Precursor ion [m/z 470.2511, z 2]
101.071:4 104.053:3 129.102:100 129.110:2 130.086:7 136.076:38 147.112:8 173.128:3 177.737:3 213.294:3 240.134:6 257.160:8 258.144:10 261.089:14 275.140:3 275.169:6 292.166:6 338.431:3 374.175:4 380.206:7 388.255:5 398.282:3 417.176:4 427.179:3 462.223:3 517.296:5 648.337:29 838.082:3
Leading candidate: YKMEIQK (99%)
Modifications: none
Error: -2.0 ppm
Intensity explained: 88%
Protein: Complement C3 (LOC106569365, A0A1S3LZ12)
Organism: Salmo salar
Order not fixed by the main ion series: Y1-K2
Ion assignments:
147.112 → y1 +K
275.169 → y2 +Q
388.255 → y3 +I
517.296 → y4 +E
648.337 → y5 +M
292.166 → b2 +YK
129.102 → y1-18
130.086 → y1-17
257.160 → y2-18
258.144 → y2-17
380.206 → y6-17(2+)
275.140 → b2-17
261.089 → internal ME
374.175 → internal MEI
101.071 → imm(Q)
104.053 → imm(M)
136.076 → imm(Y)

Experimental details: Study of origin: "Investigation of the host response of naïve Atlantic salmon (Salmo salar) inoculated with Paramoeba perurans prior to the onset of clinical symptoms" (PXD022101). The sample is from Salmo salar. Digestion of the proteins employed trypsin. MS/MS on Q Exactive, fragmentation by HCD.